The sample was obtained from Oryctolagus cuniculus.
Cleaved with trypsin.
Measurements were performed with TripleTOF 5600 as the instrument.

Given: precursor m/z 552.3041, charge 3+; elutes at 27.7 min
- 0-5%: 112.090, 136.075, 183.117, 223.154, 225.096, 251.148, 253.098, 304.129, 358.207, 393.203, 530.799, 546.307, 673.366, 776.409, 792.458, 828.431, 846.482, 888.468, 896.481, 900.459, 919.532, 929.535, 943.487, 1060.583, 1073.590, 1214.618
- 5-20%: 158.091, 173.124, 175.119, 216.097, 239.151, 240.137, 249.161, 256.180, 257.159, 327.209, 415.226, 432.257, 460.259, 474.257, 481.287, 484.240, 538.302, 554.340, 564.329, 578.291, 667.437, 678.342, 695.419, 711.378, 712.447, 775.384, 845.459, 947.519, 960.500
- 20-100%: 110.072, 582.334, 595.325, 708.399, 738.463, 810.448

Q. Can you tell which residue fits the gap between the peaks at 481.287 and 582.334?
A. A gap of 101.047 fits threonine (T), residue mass 101.048.

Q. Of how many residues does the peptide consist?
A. Length: 15 residues.

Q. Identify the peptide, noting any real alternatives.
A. VRAPGTLDHLYGTVR, probability 0.99

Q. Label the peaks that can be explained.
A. {"175.119": "y1", "432.257": "y4", "595.325": "y5", "708.399": "y6", "845.459": "y7", "960.500": "y8", "1073.590": "y9", "256.180": "b2", "327.209": "b3", "481.287": "b5", "582.334": "b6", "695.419": "b7", "810.448": "b8", "947.519": "b9", "474.257": "b9²⁺", "1060.583": "b10", "530.799": "b10²⁺", "158.091": "y1-NH3", "257.159": "y2-NH3", "358.207": "y3-NH3", "415.226": "y4-NH3", "578.291": "y5-NH3", "828.431": "y7-NH3", "1214.618": "y11-NH3", "239.151": "b2-NH3", "564.329": "b6-H2O", "554.340": "a6", "546.307": "precursor-H2O³⁺", "484.240": "int PGTLD", "110.072": "immonium H", "136.075": "immonium Y"}